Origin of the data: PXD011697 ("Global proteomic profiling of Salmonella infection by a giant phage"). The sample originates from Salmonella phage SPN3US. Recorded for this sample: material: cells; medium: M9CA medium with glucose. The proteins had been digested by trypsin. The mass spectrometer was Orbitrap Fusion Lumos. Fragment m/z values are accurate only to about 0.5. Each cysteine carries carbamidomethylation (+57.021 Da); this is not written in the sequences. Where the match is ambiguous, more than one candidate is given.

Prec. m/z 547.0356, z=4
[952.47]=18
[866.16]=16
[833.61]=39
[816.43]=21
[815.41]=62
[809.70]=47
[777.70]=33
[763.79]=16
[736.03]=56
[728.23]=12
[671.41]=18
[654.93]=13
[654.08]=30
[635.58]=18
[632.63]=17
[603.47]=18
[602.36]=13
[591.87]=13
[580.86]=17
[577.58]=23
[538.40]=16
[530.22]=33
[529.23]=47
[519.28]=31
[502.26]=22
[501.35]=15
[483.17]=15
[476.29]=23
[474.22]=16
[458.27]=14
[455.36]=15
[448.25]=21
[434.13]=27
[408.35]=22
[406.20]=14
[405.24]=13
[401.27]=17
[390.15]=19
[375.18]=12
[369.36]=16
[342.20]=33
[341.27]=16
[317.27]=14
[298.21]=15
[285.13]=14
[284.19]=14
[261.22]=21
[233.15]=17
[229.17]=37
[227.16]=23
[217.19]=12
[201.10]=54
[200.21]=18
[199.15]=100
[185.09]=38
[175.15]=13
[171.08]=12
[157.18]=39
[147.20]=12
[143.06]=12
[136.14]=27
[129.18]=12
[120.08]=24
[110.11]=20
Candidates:
  LIDLLM(ox)YFAHHPDEVLSR, probability 0.99
Share of listed intensity explained: 42%
Cleavages seen: 12 of 17
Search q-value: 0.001
Neutral mass: 2184.113 Da
Residues the ladder does not order: Y7-F8, A9-H10, P12-D13, L16-S17
Interpreted peaks: immonium H (110.11) | immonium F (120.08) | immonium Y (136.14) | y1-H2O (157.18) | y1 (175.15) | a2 (199.15) | b2 (227.16) | b3 (342.20) | y3 (375.18) | y7²⁺ (408.35) | b4 (455.36) | y4 (474.22) | y10²⁺ (580.86) | y5 (603.47) | y11²⁺ or y16³⁺ (654.08) | y12²⁺ (736.03) | y13²⁺ (809.70) | y7 (815.41) | y7 iso1 (816.43) | y14²⁺ (866.16) | y8 (952.47)